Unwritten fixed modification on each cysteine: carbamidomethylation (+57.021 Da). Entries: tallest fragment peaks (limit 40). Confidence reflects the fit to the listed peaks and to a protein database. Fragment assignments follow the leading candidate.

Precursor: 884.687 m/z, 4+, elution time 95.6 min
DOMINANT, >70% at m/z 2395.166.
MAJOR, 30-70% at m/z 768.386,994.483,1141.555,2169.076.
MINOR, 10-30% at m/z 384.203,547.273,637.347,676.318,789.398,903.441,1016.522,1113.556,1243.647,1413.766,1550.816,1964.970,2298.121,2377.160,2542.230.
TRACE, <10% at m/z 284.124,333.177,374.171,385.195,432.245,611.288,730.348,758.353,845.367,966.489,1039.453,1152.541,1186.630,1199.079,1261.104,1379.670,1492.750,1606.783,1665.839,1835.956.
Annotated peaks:
333.18	y3
432.25	y4
547.27	y5
676.32	y6
789.40	y7
903.44	y8
1016.52	y9
1186.63	y11
1243.65	y12
1413.77	y14
1550.82	y15
1665.84	y16
1835.96	y18
1964.97	y19
2169.08	y21
2298.12	y22
2395.17	y23
2542.23	y24
384.20	b3
637.35	b6
768.39	b7
994.48	b9
1141.56	b10
2377.16	y23-18
966.49	a9
1113.56	a10
284.12	int(PEG)
374.17	int(PEF)
611.29	int(PGVMPE)
Shortlist:
1) VFHPGVMPEFPEGFEAVDHGLGGLLNLEDVEGK (0.99)
Bonds covered: 21 of 32 | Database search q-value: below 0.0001 | Source protein: Beta-lactamase-related domain-containing protein (SMACR_05655, A0A8S8ZLG5) | Residues: 340-372 | Species: Sordaria macrospora | Residues the ladder does not order: V1-H3, P4-V6, P8-E9, G13-F14, A16-V17, G20-L21, G23-L24, E31-K33

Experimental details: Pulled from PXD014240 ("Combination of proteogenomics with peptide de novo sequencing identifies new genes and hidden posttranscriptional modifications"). Source species: Sordaria macrospora. Experimental condition: strain: R19027 (wild type); genotype: wild type; genome: PRJNA391581; material: mycelium; time: 7 days; medium: BMM liquid medium; method: trypsin digestion, pH 8. Cleaved with trypsin.